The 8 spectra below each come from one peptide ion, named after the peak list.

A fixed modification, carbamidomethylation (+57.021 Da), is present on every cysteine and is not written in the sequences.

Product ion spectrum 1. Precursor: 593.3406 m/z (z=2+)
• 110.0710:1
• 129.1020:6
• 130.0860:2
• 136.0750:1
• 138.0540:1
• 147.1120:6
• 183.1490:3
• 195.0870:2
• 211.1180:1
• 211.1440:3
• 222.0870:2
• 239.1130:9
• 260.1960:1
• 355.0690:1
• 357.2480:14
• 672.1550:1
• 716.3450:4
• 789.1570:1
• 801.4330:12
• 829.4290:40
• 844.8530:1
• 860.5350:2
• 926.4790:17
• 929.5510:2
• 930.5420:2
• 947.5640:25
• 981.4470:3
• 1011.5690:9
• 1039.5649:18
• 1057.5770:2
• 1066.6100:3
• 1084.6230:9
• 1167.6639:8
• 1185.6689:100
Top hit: THSSRFIPLK, 99%
Monoisotopic mass: 1184.6666 Da
Assignments: 110.0710 is imm. H, 129.1020 is y1-H2O, 130.0860 is y1-NH3, 147.1120 is y1, 183.1490 is int IP-CO, 211.1180 is a2, 211.1440 is int IP, 239.1130 is b2, 260.1960 is y2, 357.2480 is y3, 716.3450 is b6, 801.4330 is a7, 829.4290 is b7, 860.5350 is y7, 926.4790 is b8, 929.5510 is y8-H2O, 930.5420 is y8-NH3, 947.5640 is y8, 1011.5690 is a9, 1039.5649 is b9, 1066.6100 is y9-H2O, 1084.6230 is y9, 1185.6689 is parent

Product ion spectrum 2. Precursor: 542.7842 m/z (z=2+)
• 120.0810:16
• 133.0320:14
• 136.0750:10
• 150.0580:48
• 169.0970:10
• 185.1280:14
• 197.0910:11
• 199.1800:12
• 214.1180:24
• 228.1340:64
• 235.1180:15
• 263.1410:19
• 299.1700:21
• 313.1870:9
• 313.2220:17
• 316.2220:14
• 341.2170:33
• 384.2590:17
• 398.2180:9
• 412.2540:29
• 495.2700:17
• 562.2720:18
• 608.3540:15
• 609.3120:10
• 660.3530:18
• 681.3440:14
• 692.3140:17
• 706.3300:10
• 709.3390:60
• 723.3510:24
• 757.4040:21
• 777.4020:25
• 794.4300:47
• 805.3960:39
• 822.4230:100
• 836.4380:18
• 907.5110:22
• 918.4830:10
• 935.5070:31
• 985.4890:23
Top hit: VNNPHFLIM, 99%
Monoisotopic mass: 1083.5535 Da
Assignments: 120.0810 is imm. F, 150.0580 is y1, 197.0910 is b2-NH3, 214.1180 is b2, 235.1180 is int PH, 263.1410 is y2, 398.2180 is int HFL, 495.2700 is int PHFL, 562.2720 is b5, 608.3540 is int PHFLI, 660.3530 is y5, 681.3440 is a6, 692.3140 is b6-NH3, 709.3390 is b6, 757.4040 is y6, 794.4300 is a7, 805.3960 is b7-NH3, 822.4230 is b7, 907.5110 is a8, 918.4830 is b8-NH3, 935.5070 is b8, 985.4890 is y8

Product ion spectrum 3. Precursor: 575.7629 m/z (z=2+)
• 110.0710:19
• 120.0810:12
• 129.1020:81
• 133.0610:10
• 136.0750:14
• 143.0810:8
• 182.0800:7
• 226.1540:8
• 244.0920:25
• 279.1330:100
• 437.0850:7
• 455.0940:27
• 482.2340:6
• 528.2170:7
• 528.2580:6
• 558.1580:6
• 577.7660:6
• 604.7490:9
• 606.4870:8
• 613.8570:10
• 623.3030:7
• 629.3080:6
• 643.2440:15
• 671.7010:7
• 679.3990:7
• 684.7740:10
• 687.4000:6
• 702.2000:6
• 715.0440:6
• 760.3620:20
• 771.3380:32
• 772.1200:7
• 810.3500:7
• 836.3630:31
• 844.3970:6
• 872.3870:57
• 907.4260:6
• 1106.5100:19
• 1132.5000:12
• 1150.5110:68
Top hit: DQFHDKTPY, 99%
Monoisotopic mass: 1149.5091 Da
Assignments: 110.0710 is imm. H, 120.0810 is imm. F, 136.0750 is imm. Y, 182.0800 is y1, 244.0920 is b2, 279.1330 is y2, 482.2340 is int HDKT, 528.2170 is b4, 528.2580 is int FHDK, 623.3030 is y5, 643.2440 is b5, 760.3620 is y6, 771.3380 is b6, 844.3970 is a7, 872.3870 is b7, 907.4260 is y7, 1150.5110 is parent

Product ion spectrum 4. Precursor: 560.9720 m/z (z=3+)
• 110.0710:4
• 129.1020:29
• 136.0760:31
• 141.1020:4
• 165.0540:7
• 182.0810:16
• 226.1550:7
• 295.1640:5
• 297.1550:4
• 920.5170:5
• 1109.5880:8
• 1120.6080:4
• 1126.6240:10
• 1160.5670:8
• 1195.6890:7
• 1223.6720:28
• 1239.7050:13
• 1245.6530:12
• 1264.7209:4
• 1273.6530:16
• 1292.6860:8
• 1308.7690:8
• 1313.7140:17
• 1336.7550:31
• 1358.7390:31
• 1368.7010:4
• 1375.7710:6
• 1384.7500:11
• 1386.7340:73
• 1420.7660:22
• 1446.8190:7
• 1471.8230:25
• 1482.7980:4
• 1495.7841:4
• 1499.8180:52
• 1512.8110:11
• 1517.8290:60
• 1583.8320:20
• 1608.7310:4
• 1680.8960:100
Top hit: YPKEDKENRILLY, 99%
Monoisotopic mass: 1679.8883 Da
Assignments: 136.0760 is imm. Y, 182.0810 is y1, 226.1550 is int PK, 295.1640 is y2, 920.5170 is y7, 1160.5670 is b9, 1245.6530 is a10, 1273.6530 is b10, 1292.6860 is y10, 1358.7390 is a11, 1386.7340 is b11, 1420.7660 is y11, 1471.8230 is a12, 1482.7980 is b12-NH3, 1499.8180 is b12, 1517.8290 is y12, 1680.8960 is parent

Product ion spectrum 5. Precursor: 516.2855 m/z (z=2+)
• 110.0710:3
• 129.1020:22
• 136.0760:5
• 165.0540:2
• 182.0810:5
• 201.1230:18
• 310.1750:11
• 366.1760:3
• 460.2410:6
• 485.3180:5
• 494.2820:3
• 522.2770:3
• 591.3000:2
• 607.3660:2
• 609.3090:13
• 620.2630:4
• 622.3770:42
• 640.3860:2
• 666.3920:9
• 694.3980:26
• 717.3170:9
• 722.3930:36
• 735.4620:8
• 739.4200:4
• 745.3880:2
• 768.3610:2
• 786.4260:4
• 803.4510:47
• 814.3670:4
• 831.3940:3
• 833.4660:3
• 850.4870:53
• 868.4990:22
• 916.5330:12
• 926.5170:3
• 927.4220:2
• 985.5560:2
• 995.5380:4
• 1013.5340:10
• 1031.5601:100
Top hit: DIHRSIKY, 99%
Monoisotopic mass: 1030.5560 Da
Assignments: 110.0710 is imm. H, 136.0760 is imm. Y, 182.0810 is y1, 201.1230 is a2, 310.1750 is y2, 366.1760 is b3, 485.3180 is int RSIK, 494.2820 is a4, 522.2770 is b4, 591.3000 is b5-H2O, 609.3090 is b5, 666.3920 is y5, 694.3980 is a6, 722.3930 is b6, 786.4260 is y6-NH3, 803.4510 is y6, 833.4660 is b7-NH3, 850.4870 is b7, 916.5330 is y7, 1031.5601 is parent

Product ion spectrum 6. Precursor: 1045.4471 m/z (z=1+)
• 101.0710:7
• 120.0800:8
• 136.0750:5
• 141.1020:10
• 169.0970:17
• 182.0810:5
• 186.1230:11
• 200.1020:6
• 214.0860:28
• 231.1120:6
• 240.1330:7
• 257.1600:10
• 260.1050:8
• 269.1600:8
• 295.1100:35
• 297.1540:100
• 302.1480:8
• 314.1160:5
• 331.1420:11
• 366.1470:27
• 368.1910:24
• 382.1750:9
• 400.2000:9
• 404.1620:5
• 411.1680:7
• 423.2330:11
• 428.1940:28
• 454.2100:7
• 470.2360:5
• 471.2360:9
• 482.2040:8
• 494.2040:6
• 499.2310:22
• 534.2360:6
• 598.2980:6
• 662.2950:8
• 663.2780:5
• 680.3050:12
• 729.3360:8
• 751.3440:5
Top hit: FM(+15.99)APAQMAY, 99%
Monoisotopic mass: 1044.4409 Da
Assignments: 101.0710 is imm. Q, 120.0800 is imm. F, 136.0750 is imm. Y, 182.0810 is y1, 231.1120 is b2-CH4SO, 240.1330 is int APA, 295.1100 is b2, 297.1540 is int PAQ, 302.1480 is b3-CH4SO, 331.1420 is int AQM, 366.1470 is b3, 368.1910 is int APAQ, 428.1940 is int PAQM, 470.2360 is b5-CH4SO, 494.2040 is y4-H2O, 499.2310 is int PAQMA, 534.2360 is b5, 598.2980 is b6-CH4SO, 662.2950 is b6, 663.2780 is y6-NH3, 680.3050 is y6, 729.3360 is b7-CH4SO, 751.3440 is y7

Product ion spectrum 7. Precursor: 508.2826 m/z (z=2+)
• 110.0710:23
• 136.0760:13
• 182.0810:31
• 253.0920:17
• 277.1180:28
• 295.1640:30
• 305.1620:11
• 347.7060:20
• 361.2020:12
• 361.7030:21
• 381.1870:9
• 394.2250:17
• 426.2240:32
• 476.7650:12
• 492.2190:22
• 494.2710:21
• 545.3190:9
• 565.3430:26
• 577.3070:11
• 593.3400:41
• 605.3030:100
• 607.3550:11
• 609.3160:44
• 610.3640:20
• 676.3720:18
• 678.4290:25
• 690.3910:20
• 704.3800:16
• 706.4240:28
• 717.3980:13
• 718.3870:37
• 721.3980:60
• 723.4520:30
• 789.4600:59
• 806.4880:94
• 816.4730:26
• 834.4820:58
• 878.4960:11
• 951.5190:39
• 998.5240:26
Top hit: HDKLVQLY, 99%
Monoisotopic mass: 1014.5498 Da
Assignments: 110.0710 is imm. H, 136.0760 is imm. Y, 182.0810 is y1, 253.0920 is b2, 295.1640 is y2, 361.2020 is b6(2+), 381.1870 is b3, 494.2710 is b4, 565.3430 is a5, 593.3400 is b5, 721.3980 is b6, 806.4880 is a7, 816.4730 is b7-H2O, 834.4820 is b7, 878.4960 is y7

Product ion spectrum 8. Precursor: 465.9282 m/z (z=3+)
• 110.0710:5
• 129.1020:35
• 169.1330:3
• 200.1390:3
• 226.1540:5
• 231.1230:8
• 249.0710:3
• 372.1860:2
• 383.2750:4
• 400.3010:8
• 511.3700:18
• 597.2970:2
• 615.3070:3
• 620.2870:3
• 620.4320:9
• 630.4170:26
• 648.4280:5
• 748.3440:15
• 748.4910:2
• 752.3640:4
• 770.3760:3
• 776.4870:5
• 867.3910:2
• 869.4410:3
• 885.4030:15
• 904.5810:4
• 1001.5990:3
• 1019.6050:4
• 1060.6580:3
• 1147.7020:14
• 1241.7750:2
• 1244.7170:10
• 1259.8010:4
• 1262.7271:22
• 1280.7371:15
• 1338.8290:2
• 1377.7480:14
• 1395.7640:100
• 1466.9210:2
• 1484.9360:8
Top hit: RILKHGAKDKDD, 99%
Monoisotopic mass: 1394.7630 Da
Assignments: 110.0710 is imm. H, 249.0710 is y2, 372.1860 is int GAKD, 383.2750 is b3, 511.3700 is b4, 620.2870 is y5, 620.4320 is a5, 630.4170 is b5-H2O, 648.4280 is b5, 748.3440 is y7, 748.4910 is a7, 776.4870 is b7, 867.3910 is y8-H2O, 885.4030 is y8, 904.5810 is b8, 1001.5990 is b9-H2O, 1019.6050 is b9, 1147.7020 is b10, 1244.7170 is b11-H2O, 1262.7271 is b11, 1395.7640 is parent

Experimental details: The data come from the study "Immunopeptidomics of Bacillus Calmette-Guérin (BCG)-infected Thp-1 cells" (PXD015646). Was there a digestion step? No, the peptides were measured without protease treatment. The mass spectrometer used for acquisition was Orbitrap Fusion Lumos.